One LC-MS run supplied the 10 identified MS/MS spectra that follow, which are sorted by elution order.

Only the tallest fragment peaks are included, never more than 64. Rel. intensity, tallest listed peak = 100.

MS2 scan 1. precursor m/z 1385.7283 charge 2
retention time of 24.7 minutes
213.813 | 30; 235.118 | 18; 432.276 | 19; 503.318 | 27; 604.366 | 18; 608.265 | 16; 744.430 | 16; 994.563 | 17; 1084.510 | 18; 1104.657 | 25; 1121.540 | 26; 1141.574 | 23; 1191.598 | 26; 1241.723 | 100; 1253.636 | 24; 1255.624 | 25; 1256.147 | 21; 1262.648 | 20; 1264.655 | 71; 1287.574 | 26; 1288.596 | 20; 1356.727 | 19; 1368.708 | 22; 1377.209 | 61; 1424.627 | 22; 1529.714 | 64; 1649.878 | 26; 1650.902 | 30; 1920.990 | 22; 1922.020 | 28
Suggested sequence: NKPHC[Carbamidomethyl]NVGTIGHVDHGKTTLTAALTK
Match confidence: 0.90
Modifications: carbamidomethylation on C5
Matched intensity: 62%
Observed mass: 2769.442 Da
Residues whose order the peaks leave open: N1-K2, P3-I10, G11-V13, G16-L20, A23-K26
Labelled peaks: 432.276 (y(4)); 503.318 (y(5) +A); 604.366 (y(6) +T); 1104.657 (y(11)); 1241.723 (y(12) +H); 1356.727 (y(13) +D); 1649.878 (y(16) +GHV); 1264.655 (y(24)^2); 1121.540 (b(10)); 1529.714 (b(14)); 1255.624 (y(24)-H2O^2); 1256.147 (y(24)-NH3^2); 1253.636 (b(24)-NH3^2); 1377.209 (precursor-NH3^2); 235.118 (int(PH))

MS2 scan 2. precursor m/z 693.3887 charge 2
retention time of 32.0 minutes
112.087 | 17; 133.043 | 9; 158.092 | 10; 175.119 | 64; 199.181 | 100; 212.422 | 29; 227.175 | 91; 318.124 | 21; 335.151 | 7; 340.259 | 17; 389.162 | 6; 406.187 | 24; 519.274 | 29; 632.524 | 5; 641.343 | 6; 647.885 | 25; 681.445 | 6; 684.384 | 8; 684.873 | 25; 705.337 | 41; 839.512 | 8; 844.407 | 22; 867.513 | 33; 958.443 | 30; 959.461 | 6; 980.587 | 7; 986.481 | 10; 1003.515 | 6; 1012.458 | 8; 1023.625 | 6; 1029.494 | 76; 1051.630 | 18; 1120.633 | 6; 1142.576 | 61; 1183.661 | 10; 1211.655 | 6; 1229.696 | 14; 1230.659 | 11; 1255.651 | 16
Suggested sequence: ILIANRGEIAC[Carbamidomethyl]R
Match confidence: 0.99
Modifications: carbamidomethylation on C11
Matched intensity: 85%
Observed mass: 1384.763 Da
Residues whose order the peaks leave open: A4-R6, G7-E8
Labelled peaks: 175.119 (y(1) +R); 335.151 (y(2) +C[Carbamidomethyl]); 406.187 (y(3) +A); 519.274 (y(4) +I); 705.337 (y(6) +GE); 227.175 (b(2) +IL); 340.259 (b(3) +I); 681.445 (b(6) +ANR); 867.513 (b(8) +GE); 980.587 (b(9) +I); 1051.630 (b(10) +A); 1211.655 (b(11) +C[Carbamidomethyl]); 158.092 (y(1)-NH3); 318.124 (y(2)-NH3); 389.162 (y(3)-NH3); 844.407 (y(7)-NH3); 958.443 (y(8)-NH3); 1029.494 (y(9)-NH3); 1142.576 (y(10)-NH3); 1255.651 (y(11)-NH3); 199.181 (a(2)); 839.512 (a(8)); 1183.661 (a(11)); 684.384 (precursor-H2O^2); 684.873 (precursor-NH3^2); 112.087 (immonium R-NH3); 133.043 (immonium C(cam))

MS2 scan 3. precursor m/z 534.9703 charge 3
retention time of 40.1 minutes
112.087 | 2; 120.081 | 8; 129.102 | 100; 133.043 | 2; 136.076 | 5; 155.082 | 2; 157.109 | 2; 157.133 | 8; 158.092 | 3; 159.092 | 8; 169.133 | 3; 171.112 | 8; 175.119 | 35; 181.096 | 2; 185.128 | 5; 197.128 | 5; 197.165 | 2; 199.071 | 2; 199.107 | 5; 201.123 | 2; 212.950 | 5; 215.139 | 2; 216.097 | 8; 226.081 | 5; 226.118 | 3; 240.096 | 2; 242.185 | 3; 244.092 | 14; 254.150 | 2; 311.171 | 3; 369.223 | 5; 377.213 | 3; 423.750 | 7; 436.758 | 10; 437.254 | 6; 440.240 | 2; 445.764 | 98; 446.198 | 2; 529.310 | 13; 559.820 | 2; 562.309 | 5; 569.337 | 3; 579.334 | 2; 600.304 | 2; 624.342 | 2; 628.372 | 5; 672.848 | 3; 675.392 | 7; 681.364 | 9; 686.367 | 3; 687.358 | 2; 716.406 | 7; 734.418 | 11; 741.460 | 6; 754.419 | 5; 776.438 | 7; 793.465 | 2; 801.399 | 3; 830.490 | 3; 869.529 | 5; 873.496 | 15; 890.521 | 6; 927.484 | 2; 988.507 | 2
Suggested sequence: IKNEIDPTLTFRR
Match confidence: 0.99
Modifications: none
Matched intensity: 55%
Observed mass: 1601.889 Da
Residues whose order the peaks leave open: I1-K2, I5-D6, T8-L9, T10-R12
Labelled peaks: 175.119 (y(1) +R); 579.334 (y(4) +TFR); 793.465 (y(6) +TL); 890.521 (y(7) +P); 445.764 (y(7)^2); 559.820 (y(9)^2 +ID); 624.342 (y(10)^2 +E); 681.364 (y(11)^2 +N); 242.185 (b(2) +IK); 157.109 (y(1)-H2O); 158.092 (y(1)-NH3); 562.309 (y(4)-NH3); 675.392 (y(5)-NH3); 776.438 (y(6)-NH3); 873.496 (y(7)-NH3); 436.758 (y(7)-H2O^2); 437.254 (y(7)-NH3^2); 988.507 (y(8)-NH3); 672.848 (y(11)-NH3^2); 171.112 (int(PT-CO)); 181.096 (int(PT-H2O)); 197.128 (int(TL-H2O)); 199.107 (int(PT)); 215.139 (int(TL)); 216.097 (int(NE-CO)); 226.081 (int(NE-H2O)); 244.092 (int(NE)); 716.406 (int(PTLTFR)); 112.087 (immonium R-NH3); 120.081 (immonium F)

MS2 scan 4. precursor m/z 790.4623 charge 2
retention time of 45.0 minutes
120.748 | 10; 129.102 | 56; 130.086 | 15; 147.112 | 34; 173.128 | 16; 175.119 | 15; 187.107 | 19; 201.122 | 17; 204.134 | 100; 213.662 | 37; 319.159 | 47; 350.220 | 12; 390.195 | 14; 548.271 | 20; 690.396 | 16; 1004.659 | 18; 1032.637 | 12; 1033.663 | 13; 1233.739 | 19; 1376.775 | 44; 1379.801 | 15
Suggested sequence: VTPLRPGLVVSAADGK
Match confidence: 0.90
Modifications: none
Matched intensity: 81%
Source protein: Phosphatidylserine decarboxylase proenzyme (psd, A0A1I7NQ19)
Location: 64-79
Observed mass: 1578.910 Da
Residues whose order the peaks leave open: V1-T2, P3-V10, S11-A12
Labelled peaks: 147.112 (y(1) +K); 204.134 (y(2) +G); 319.159 (y(3) +D); 390.195 (y(4) +A); 548.271 (y(6) +SA); 1379.801 (y(14)); 690.396 (y(14)^2); 201.122 (b(2) +VT); 1032.637 (b(10)); 1376.775 (b(14)); 129.102 (y(1)-H2O); 130.086 (y(1)-NH3); 187.107 (y(2)-NH3); 173.128 (a(2)); 1004.659 (a(10))

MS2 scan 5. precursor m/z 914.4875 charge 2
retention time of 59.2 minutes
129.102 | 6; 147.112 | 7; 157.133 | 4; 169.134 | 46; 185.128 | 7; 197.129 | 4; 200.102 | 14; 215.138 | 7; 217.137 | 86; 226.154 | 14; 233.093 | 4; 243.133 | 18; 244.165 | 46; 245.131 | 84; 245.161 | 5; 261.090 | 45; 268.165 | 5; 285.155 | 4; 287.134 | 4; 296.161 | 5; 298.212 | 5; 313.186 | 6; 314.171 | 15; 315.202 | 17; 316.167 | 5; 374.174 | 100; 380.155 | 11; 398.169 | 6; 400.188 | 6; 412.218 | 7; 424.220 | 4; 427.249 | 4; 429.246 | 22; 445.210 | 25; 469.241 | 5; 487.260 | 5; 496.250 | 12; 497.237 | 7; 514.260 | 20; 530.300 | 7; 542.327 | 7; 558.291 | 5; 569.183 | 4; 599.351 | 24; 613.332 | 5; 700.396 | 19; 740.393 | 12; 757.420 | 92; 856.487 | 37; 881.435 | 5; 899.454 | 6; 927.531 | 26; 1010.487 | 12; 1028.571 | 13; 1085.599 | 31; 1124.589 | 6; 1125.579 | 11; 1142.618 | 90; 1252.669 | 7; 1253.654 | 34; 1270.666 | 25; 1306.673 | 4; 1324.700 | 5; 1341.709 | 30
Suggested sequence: LMELAQGGTAVGTGLNAPK
Match confidence: 0.99
Modifications: none
Matched intensity: 85%
Source protein: Fumarate hydratase class II (fumC, A0A1I7NPU0)
Location: 222-240
Observed mass: 1826.960 Da
Residues whose order the peaks leave open: L1-M2
Labelled peaks: 147.112 (y(1) +K); 244.165 (y(2) +P); 315.202 (y(3) +A); 429.246 (y(4) +N); 542.327 (y(5) +L); 599.351 (y(6) +G); 700.396 (y(7) +T); 757.420 (y(8) +G); 856.487 (y(9) +V); 927.531 (y(10) +A); 1028.571 (y(11) +T); 1085.599 (y(12) +G); 1142.618 (y(13) +G); 1270.666 (y(14) +Q); 1341.709 (y(15) +A); 245.131 (b(2) +LM); 374.174 (b(3) +E); 487.260 (b(4) +L); 558.291 (b(5) +A); 129.102 (y(1)-H2O); 226.154 (y(2)-H2O); 412.218 (y(4)-NH3); 740.393 (y(8)-NH3); 1124.589 (y(13)-H2O); 1125.579 (y(13)-NH3); 1252.669 (y(14)-H2O); 1253.654 (y(14)-NH3); 1324.700 (y(15)-NH3); 469.241 (b(4)-H2O); 217.137 (a(2)); 530.300 (a(5)); 157.133 (int(LA-CO)); 185.128 (int(LA)); 200.102 (int(AQ)); 215.138 (int(EL-CO)); 233.093 (int(ME-CO)); 243.133 (int(EL)); 261.090 (int(ME)); 285.155 (int(GLN)); 287.134 (int(GGTA)); 296.161 (int(ELA-H2O)); 313.186 (int(LAQ)); 314.171 (int(ELA)); 445.210 (int(MELA))

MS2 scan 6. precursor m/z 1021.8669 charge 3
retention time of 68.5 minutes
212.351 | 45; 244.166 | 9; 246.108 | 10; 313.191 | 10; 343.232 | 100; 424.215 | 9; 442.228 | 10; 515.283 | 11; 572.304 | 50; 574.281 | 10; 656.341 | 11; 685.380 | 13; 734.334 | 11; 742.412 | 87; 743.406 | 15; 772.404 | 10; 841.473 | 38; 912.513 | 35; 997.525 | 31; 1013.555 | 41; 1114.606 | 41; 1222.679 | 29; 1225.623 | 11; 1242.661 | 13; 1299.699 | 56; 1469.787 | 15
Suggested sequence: SGTLTYEAVKQTTDVGLGQTTAVGIGGDPVK
Match confidence: 0.90
Modifications: none
Matched intensity: 75%
Observed mass: 3062.579 Da
Residues whose order the peaks leave open: S1-T3, L4-V15, G16-L17, G27-D28, P29-K31
Labelled peaks: 343.232 (y(3) +PVK); 515.283 (y(5) +GD); 572.304 (y(6) +G); 685.380 (y(7) +I); 742.412 (y(8) +G); 841.473 (y(9) +V); 912.513 (y(10) +A); 1013.555 (y(11) +T); 1114.606 (y(12) +T); 1242.661 (y(13) +Q); 1299.699 (y(14) +G); 1469.787 (y(16) +GL); 246.108 (b(3) +SGT); 1225.623 (y(13)-NH3); 442.228 (b(5)-H2O); 734.334 (b(7)-H2O)

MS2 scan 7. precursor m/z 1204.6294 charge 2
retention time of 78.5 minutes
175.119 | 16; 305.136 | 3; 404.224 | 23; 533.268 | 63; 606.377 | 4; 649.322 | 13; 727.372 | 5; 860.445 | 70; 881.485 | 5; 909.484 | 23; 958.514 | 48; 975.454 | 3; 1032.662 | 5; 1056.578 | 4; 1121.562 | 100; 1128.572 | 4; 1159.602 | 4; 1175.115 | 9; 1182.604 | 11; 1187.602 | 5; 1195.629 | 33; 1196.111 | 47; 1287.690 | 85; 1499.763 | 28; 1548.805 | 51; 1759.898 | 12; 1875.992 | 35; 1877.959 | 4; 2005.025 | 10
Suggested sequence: YITDRFLPDKAIDLVDEAASR
Match confidence: 0.90
Modifications: none
Matched intensity: 91%
Source protein: Chaperone protein ClpB (clpB, N0BHX2)
Location: 381-401
Observed mass: 2407.244 Da
Residues whose order the peaks leave open: Y1-D4, F6-L7, P8-D9, A11-D13, L14-D16, A18-S20
Labelled peaks: 175.119 (y(1) +R); 404.224 (y(4) +AAS); 533.268 (y(5) +E); 860.445 (y(8) +LVD); 1159.602 (y(11) +AID); 1287.690 (y(12) +K); 1499.763 (y(14) +PD); 958.514 (y(17)^2 +RFL); 649.322 (b(5)); 909.484 (b(7) +FL); 1121.562 (b(9) +PD); 1548.805 (b(13)); 1875.992 (b(16) +LVD); 2005.025 (b(17) +E); 881.485 (a(7)); 1195.629 (precursor-H2O^2); 1196.111 (precursor-NH3^2)

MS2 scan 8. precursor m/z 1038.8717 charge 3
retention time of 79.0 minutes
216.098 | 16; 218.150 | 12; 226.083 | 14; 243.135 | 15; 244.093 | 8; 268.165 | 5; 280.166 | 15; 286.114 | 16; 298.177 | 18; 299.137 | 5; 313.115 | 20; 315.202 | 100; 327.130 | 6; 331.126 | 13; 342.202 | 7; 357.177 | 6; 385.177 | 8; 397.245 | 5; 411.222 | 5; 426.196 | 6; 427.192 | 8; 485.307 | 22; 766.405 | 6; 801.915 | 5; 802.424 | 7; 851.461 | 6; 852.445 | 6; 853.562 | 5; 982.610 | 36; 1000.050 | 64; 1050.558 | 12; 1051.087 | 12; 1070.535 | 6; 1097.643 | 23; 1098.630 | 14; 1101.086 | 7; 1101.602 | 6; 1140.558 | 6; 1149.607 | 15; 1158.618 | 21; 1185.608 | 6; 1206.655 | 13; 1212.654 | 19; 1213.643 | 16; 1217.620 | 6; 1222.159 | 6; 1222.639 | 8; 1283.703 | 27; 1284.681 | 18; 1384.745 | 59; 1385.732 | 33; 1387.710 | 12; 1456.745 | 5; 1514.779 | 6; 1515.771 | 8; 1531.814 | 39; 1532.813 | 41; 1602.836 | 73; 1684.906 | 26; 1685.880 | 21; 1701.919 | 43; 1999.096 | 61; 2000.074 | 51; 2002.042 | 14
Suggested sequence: VLENSEGANTTPSIVAFTADDERLVGLPAK
Match confidence: 0.99
Modifications: none
Matched intensity: 73%
Source protein: Chaperone protein DnaK (dnaK, A0A1I7NT71)
Location: 26-55
Observed mass: 3113.593 Da
Residues whose order the peaks leave open: V1-E3, N4-E6, G7-N9, P12-I14, R23-V25, G26-L27, A29-K30
Labelled peaks: 218.150 (y(2) +AK); 315.202 (y(3) +P); 485.307 (y(5) +GL); 853.562 (y(8) +RLV); 982.610 (y(9) +E); 1097.643 (y(10) +D); 1212.654 (y(11) +D); 1283.703 (y(12) +A); 1384.745 (y(13) +T); 1531.814 (y(14) +F); 766.405 (y(14)^2); 1602.836 (y(15) +A); 801.915 (y(15)^2); 1701.919 (y(16) +V); 851.461 (y(16)^2); 1999.096 (y(19) +PSI); 1000.050 (y(19)^2); 1050.558 (y(20)^2 +T); 1101.086 (y(21)^2 +T); 1222.159 (y(24)^2 +GAN); 342.202 (b(3) +VLE); 298.177 (y(3)-NH3); 1514.779 (y(14)-NH3); 1684.906 (y(16)-NH3); 1149.607 (y(22)-NH3^2); 1213.643 (y(24)-NH3^2); 216.098 (int(NT)); 226.083 (int(EN-H2O)); 243.135 (int(LE)); 244.093 (int(EN)); 268.165 (int(GLP)); 313.115 (int(ENS-H2O)); 331.126 (int(ENS)); 357.177 (int(LEN)); 397.245 (int(PSIV)); 802.424 (y(15)^2 13C); 1515.771 (y(14)-NH3 13C); 1532.813 (y(14) 13C)

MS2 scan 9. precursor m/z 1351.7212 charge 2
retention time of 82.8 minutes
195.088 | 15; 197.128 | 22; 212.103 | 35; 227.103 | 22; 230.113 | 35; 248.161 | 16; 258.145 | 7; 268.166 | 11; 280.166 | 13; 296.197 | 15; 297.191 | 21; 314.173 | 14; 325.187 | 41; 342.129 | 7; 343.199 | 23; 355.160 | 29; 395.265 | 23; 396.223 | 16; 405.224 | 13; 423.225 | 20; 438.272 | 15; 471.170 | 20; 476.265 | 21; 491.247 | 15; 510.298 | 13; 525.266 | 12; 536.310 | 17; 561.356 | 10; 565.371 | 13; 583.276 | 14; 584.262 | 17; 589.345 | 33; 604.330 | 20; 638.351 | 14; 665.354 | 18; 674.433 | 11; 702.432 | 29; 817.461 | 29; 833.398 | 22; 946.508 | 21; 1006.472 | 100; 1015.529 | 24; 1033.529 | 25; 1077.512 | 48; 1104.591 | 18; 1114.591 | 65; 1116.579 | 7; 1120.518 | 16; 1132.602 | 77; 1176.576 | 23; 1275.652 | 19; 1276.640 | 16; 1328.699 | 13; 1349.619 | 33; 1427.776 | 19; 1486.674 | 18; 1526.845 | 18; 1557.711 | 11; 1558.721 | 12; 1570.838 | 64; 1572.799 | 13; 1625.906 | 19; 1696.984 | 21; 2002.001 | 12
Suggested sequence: HGPIALIDESVPVIVVAPEDDLFEK
Match confidence: 0.90
Not ruled out: HGPIALIDESVPVVIVAPEDDLFEK (confidence 0.05)
Modifications: none
Matched intensity: 37%
Source protein: Glutamine--fructose-6-phosphate aminotransferase [isomerizing] (glmS, N0BAZ5)
Location: 502-526
Observed mass: 2701.428 Da
Residues whose order the peaks leave open: H1-G2, P3-I4, P12-D21, F23-K25
Labelled peaks for the first candidate: 423.225 (y(3) +FEK); 536.310 (y(4) +L); 1570.838 (y(14)); 195.088 (b(2) +HG); 405.224 (b(4) +PI); 476.265 (b(5) +A); 589.345 (b(6) +L); 702.432 (b(7) +I); 817.461 (b(8) +D); 946.508 (b(9) +E); 1033.529 (b(10) +S); 1132.602 (b(11) +V); 258.145 (y(2)-H2O); 1015.529 (b(10)-H2O); 1114.591 (b(11)-H2O); 561.356 (a(6)); 674.433 (a(7)); 268.166 (int(GPI)); 296.197 (int(VPV)); 342.129 (int(PED)); 395.265 (int(PIAL))

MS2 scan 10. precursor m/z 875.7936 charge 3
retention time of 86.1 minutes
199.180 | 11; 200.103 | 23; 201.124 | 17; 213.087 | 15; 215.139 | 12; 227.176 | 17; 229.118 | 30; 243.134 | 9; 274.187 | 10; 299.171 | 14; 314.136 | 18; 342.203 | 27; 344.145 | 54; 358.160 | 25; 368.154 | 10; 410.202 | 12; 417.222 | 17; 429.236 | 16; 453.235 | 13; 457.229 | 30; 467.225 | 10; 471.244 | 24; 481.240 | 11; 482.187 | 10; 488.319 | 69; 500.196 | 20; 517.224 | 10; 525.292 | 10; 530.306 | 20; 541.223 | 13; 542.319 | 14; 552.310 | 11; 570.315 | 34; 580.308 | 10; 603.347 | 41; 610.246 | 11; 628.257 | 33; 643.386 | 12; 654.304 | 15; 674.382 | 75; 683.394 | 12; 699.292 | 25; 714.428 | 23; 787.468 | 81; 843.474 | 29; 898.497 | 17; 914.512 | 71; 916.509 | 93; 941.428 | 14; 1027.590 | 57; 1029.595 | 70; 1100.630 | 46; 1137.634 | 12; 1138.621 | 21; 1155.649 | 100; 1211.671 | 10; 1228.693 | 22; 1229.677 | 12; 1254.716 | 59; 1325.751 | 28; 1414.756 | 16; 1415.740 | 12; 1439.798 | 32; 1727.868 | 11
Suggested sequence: VEDLLISQPDTGEQALEIADTLVR
Match confidence: 0.99
Modifications: none
Matched intensity: 59%
Source protein: Protein RecA (recA, N0B4E7)
Location: 124-147
Observed mass: 2624.359 Da
Residues whose order the peaks leave open: V1-E2, S7-Q8, P9-T11, G12-E13, T21-L22, V23-R24
Labelled peaks: 274.187 (y(2) +VR); 488.319 (y(4) +TL); 603.347 (y(5) +D); 674.382 (y(6) +A); 787.468 (y(7) +I); 916.509 (y(8) +E); 1029.595 (y(9) +L); 1100.630 (y(10) +A); 1228.693 (y(11) +Q); 1414.756 (y(13) +GE); 1727.868 (y(16) +PDT); 229.118 (b(2) +VE); 344.145 (b(3) +D); 457.229 (b(4) +L); 570.315 (b(5) +L); 683.394 (b(6) +I); 898.497 (b(8) +SQ); 1211.671 (y(11)-NH3); 552.310 (b(5)-H2O); 201.124 (a(2)); 429.236 (a(4)); 542.319 (a(5)); 199.180 (int(LL-CO)); 200.103 (int(QA)); 213.087 (int(PD)); 215.139 (int(TL)); 227.176 (int(LL)); 243.134 (int(LE)); 314.136 (int(PDT)); 342.203 (int(DLL)); 358.160 (int(EDL)); 471.244 (int(EDLL)); 500.196 (int(PDTGE)); 628.257 (int(PDTGEQ))

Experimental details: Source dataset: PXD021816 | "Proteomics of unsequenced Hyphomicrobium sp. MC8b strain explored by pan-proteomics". The sample was sourced from Hyphomicrobium sp. MC8b. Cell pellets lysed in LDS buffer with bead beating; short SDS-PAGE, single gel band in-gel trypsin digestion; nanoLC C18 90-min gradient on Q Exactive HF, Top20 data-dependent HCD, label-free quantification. Conditions of this sample: strain: MC8b; material: cells; medium: mineral minimal medium; time: exponential phase; genome: PRJEB40967. The protein sample was treated with trypsin for digestion. The peptides were measured on Q Exactive HF.